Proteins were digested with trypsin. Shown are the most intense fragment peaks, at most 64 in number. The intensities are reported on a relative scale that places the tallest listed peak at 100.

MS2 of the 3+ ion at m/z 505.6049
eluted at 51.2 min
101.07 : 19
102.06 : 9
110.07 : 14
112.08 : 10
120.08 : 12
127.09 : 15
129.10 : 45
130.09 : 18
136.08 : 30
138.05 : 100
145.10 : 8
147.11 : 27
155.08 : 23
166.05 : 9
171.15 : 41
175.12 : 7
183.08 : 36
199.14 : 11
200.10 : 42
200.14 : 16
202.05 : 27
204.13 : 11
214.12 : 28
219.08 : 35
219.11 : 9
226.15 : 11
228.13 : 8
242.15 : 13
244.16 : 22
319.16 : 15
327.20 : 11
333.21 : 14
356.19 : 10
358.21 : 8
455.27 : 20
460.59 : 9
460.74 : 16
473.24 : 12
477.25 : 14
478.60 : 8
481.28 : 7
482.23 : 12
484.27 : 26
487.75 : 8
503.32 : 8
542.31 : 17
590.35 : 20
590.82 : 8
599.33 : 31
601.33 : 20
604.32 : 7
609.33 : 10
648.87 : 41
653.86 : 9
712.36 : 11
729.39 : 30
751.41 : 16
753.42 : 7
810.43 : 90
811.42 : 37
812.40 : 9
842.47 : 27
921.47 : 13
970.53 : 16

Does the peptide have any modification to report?
Affirmative: oxidation on M2.

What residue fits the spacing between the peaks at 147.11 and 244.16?
The spacing comes out at 97.05. That corresponds to proline (P), residue mass 97.05.

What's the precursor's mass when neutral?
Neutral mass = 3 × (m/z − 1.00728) = 1513.793 Da.

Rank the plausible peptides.
AM(+15.99)VNLQIQKDNPK [very strong, 99%]

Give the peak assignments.
imm Q 101.07 | y1-H2O 129.10 | y1-NH3 130.09 | y1 147.11 | b2-CH4SO 155.08 | b2 219.08 | y2-H2O 226.15 | y2 244.16 | int. VNL 327.20 | y6-H2O++ 356.19 | y3 358.21 | y4 473.24 | y8-NH3++ 477.25 | b5-CH4SO 481.28 | parent-CH4SO+++ 484.27 | y9++ 542.31 | y10-NH3++ 590.82 | y10++ 599.33 | y5 601.33 | b6-CH4SO 609.33 | y11++ 648.87 | y6-NH3 712.36 | y6 729.39 | y7 842.47 | y8 970.53

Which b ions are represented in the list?
b2.

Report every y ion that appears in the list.
y1, y2, y3, y4, y5, y6, y7, y8, y9, y10 and y11.

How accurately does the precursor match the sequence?
+0.4 ppm, based on a calculated m/z of 505.6047.

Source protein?
CDGSH iron-sulfur domain-containing protein 1 (Cisd1, Q91WS0), residues 43 to 55.